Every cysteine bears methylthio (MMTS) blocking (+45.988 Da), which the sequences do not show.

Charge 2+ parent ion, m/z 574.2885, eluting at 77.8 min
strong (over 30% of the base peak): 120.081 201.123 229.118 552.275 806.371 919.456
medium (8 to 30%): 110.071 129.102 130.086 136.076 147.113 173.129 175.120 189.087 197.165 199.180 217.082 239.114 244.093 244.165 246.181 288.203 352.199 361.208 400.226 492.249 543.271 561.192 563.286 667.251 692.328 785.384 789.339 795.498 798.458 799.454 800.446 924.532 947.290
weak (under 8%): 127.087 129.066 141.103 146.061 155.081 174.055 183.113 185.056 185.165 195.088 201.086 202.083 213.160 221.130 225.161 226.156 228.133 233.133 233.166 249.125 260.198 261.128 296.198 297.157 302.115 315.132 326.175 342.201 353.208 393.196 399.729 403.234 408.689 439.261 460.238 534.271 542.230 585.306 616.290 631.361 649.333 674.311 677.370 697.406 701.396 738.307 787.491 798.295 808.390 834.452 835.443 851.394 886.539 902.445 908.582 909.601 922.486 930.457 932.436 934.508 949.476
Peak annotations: 129.10: y1-H2O; 130.09: y1-NH3; 147.11: y1; 201.12: a2; 229.12: b2; 246.18: y2; 315.13: internal NEA; 342.20: b3; 361.21: y3; 492.25: y4; 563.29: y5; 674.31: y6-H2O; 692.33: y6; 789.34: y7-NH3; 806.37: y7; 919.46: y8
Putative IDs:
#1 DLINEAMDVK (prob. 0.99)
Modifications: none
Molecular formula: C48H82N12O18S
Error: +2.9 ppm
Cleavages seen: 8 of 9
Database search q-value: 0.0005
From protein: non-specific serine/threonine protein kinase (Stk4, A0A8I5Y708)
Species: Rattus norvegicus
Residues the ladder does not order: D1-L2

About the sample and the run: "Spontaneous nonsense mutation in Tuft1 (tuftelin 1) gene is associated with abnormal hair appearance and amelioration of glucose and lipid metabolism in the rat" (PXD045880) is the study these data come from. organism=Rattus norvegicus. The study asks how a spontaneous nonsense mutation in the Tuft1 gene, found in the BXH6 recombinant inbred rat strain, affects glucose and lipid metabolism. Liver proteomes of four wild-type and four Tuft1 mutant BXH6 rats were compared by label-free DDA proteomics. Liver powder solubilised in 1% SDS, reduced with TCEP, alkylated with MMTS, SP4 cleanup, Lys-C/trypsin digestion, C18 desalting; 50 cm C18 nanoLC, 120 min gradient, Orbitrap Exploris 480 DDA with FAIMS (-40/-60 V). Conditions of this sample: strain: BXH6 recombinant inbred; material: liver; genotype: Tuft1 nonsense mutant. Proteolysis: trypsin. MS/MS on Orbitrap Exploris 480, fragmentation by HCD.